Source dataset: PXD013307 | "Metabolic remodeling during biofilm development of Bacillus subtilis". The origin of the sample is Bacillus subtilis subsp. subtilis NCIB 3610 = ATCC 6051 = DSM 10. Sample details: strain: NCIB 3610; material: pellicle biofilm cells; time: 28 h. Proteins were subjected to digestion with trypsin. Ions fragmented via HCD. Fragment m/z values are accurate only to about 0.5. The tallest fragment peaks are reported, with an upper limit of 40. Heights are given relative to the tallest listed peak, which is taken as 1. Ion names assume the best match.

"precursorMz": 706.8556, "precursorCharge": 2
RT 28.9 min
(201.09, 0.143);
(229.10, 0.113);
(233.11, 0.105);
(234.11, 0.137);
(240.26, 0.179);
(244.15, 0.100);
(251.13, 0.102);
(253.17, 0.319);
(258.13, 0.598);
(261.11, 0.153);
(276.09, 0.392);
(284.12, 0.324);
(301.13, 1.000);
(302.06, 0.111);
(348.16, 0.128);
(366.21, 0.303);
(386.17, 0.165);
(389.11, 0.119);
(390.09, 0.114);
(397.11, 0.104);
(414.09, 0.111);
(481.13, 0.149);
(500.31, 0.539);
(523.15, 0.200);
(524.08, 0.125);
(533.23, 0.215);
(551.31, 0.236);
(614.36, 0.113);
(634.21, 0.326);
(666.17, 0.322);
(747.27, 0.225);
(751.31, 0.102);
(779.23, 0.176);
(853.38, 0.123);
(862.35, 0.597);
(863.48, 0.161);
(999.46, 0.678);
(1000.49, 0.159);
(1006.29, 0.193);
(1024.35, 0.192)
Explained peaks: 276.09: y2, 389.11: y3, 533.23: y5, 634.21: y6, 747.27: y7, 862.35: y8, 999.46: y9, 500.31: y9^2, 614.36: y11^2, 301.13: b3, 414.09: b4, 551.31: b5, 666.17: b6, 779.23: b7, 1024.35: b10, 397.11: b4-NH3, 1006.29: b10-H2O, 386.17: a4, 523.15: a5, 751.31: a7, 863.48: y8 isotope, 1000.49: y9 isotope
Best candidate: GQDIHDITGSIEK
How sure: near certain, 99%
PTMs: none; Calculated monoisotopic mass: 1411.6943 Da; Bonds covered: 9 of 12; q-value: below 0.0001; Protein: Uncharacterized N-acetyltransferase YesJ (yesJ, O31513); Protein's organism: Bacillus subtilis; Precursor neutral mass: 1411.697 Da